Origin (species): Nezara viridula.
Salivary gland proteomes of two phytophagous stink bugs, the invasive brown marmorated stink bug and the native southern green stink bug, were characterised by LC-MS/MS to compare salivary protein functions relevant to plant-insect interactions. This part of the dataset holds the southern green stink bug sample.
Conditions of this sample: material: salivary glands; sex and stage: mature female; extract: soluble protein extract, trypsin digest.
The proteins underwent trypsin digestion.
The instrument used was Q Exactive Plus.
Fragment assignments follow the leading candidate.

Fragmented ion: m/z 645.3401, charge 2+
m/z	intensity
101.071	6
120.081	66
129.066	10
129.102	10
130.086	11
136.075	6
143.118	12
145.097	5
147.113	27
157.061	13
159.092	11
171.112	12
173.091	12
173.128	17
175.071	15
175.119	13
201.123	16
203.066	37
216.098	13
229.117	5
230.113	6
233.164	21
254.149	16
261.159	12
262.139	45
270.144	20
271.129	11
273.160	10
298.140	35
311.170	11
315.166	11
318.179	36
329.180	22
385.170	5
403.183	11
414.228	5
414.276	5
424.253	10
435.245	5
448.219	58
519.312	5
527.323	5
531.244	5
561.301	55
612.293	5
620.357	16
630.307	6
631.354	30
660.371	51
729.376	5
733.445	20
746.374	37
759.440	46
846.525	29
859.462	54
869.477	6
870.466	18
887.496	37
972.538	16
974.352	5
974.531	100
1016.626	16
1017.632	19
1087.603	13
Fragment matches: {"y1": 147.113, "y2": 262.139, "y3": 448.219, "y4": 561.301, "y5": 660.371, "y6": 759.440, "y7": 887.496, "y8": 974.531, "y9": 1087.603, "b2": 203.066, "b4": 403.183, "b5": 531.244, "b6": 630.307, "b7": 729.376, "y1-H2O": 129.102, "y1-NH3": 130.086, "y7-NH3": 870.466, "y7-H2O^2": 435.245, "b3-H2O": 298.140, "b4-H2O": 385.170, "b6-H2O": 612.293, "a2": 175.071, "int SL-CO": 173.128, "int SL": 201.123, "int SQ": 216.098, "int LSQ-H2O": 311.170, "int SQV": 315.166, "int LSQ": 329.180, "immonium Q": 101.071, "immonium W": 159.092}
Candidate sequences:
1. N(deam)SLSQVVLWDK	confident
Modified residues: deamidation on N1 | Calculated monoisotopic mass: 1288.6663 Da | Precursor error: -0.5 ppm | Protein: Signal peptidase complex subunit 3 (NEZAVI_LOCUS10183, A0A9P0HFJ0) | Observed mass: 1288.666 Da